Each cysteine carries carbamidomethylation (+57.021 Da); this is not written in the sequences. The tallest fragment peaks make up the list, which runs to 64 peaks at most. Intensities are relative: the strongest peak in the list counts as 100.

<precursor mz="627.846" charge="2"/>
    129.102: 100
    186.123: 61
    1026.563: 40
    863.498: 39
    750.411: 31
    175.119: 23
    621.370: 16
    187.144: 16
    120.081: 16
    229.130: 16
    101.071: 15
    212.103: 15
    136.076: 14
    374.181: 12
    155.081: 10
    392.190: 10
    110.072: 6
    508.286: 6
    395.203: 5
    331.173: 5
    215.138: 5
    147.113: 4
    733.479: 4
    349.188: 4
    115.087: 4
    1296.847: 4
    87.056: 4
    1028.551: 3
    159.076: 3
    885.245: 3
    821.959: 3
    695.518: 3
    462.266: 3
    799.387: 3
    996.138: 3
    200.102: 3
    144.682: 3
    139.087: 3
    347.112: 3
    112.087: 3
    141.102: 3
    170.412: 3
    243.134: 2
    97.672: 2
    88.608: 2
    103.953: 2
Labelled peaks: y1 +R 175.119; y3 +GY 395.203; y4 +L 508.286; y5 +L 621.370; y6 +E 750.411; y7 +L 863.498; y8 +Y 1026.563; b2 +(carb)-GK 229.130; b3 +Y 392.190; b2-NH3 212.103; b3-H2O 374.181; LE-CO internal 215.138; LE internal 243.134; imm R-NH3 112.087; imm Y 136.076
Sequences that fit:
  (carb)-GKYLELLGYR, high
PTMs: carbamylation on the N-terminus; Molecular formula: C58H91N15O16; Share of listed intensity explained: 44%; Bond coverage: 7 of 9; Protein match: Protein transport protein Sec31A (SEC31A, O94979); Position in protein: 487-496; Protein's organism: Homo sapiens; Observed mass: 1253.677 Da; Stretches of unproven order: G1-K2, G8-Y9

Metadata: Material from Homo sapiens was analysed. The enzyme used for digestion was trypsin. Spectra were acquired by HCD fragmentation.